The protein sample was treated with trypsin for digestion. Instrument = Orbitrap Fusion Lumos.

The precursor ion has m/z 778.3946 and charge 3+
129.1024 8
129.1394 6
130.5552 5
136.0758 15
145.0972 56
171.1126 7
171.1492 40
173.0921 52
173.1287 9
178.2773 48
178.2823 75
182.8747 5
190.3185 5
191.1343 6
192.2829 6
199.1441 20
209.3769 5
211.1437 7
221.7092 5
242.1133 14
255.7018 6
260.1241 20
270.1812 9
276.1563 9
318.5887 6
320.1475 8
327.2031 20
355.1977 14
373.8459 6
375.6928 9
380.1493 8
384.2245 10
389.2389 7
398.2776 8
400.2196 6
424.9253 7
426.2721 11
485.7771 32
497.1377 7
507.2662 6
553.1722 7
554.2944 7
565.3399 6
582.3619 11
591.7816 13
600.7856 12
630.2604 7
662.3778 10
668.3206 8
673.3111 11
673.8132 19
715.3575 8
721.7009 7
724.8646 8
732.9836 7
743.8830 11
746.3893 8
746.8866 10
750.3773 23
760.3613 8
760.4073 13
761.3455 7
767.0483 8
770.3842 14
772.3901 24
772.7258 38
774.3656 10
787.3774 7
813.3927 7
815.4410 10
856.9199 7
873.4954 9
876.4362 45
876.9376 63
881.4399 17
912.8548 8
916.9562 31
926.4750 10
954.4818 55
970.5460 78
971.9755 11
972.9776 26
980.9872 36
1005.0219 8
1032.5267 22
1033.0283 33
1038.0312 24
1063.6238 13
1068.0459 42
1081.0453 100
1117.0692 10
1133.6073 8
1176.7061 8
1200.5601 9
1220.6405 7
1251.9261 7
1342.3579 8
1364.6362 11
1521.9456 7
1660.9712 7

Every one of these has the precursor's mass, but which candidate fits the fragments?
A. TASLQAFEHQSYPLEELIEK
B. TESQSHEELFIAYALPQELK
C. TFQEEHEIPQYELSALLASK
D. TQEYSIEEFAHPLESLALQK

Answer: A
Matched b and y ion counts: 17 for A, 2 for B, 0 for C and 0 for D.

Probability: 99%
Fragment annotation: y1-H2O 129.1024 | Y immonium 136.0758 | a2 145.0972 | b2 173.0921 | int. PL 211.1437 | b3-H2O 242.1133 | b3 260.1241 | y2 276.1563 | b4-H2O 355.1977 | y3 389.2389 | int. ASLQ 400.2196 | y8^2 485.7771 | b6-H2O 554.2944 | b11-H2O^2 591.7816 | b11^2 600.7856 | b12-H2O^2 673.3111 | y6 760.4073 | parent-H2O^3 772.3901 | parent-H2O^3 M+1 772.7258 | y7 873.4954 | y14^2 881.4399 | y15^2 916.9562 | y8 970.5460 | y16-H2O^2 971.9755 | b17^2 972.9776 | y16^2 980.9872 | y18^2 1081.0453 | y9 1133.6073 | b11 1200.5601 | y10 1220.6405